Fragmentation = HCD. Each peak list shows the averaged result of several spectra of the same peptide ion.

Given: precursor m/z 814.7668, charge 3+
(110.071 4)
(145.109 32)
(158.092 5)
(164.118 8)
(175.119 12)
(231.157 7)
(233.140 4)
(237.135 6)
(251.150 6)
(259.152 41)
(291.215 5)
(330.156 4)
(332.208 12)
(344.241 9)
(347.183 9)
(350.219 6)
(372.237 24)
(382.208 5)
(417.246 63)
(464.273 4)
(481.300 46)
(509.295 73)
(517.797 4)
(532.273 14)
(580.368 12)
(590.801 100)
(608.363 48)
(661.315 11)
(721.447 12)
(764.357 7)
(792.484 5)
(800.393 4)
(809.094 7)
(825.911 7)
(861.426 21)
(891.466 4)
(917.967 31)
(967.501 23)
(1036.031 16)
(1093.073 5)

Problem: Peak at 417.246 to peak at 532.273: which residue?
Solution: A residue mass of 115.027, that of aspartate (D), matches the observed gap of 115.027.

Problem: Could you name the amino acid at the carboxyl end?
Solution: Arginine [R].

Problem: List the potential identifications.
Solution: [iTRAQ4plex]-NIHVIANQLDSYLREDLER
Chance of being right: 0.99

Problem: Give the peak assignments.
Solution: 110.071 immonium H; 145.109 tag ion; 158.092 y1-NH3+; 175.119 y1+; 231.157 a1+; 237.135 HV internal; 251.150 IH internal; 259.152 b1+; 344.241 a2+; 350.219 IHV internal; 372.237 b2+; 417.246 y3+; 481.300 a3+; 509.295 b3+; 517.797 b8++; 532.273 y4+; 580.368 a4+; 590.801 y9++; 608.363 b4+; 661.315 y5+; 721.447 b5+; 792.484 b6+; 800.393 y6-NH3+; 809.094 prec-NH3+++; 825.911 y13++; 861.426 y14++; 917.967 y15++; 967.501 y16++; 1036.031 y17++

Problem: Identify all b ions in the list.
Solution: b1, b2, b3, b4, b5, b6 and b8.

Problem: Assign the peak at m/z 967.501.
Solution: m/z 967.501 represents y16++, namely the last 16 residues (VIANQLDSYLREDLER), charge 2+.

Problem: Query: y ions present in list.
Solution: y1, y3, y4, y5, y9, y13, y14, y15, y16 and y17.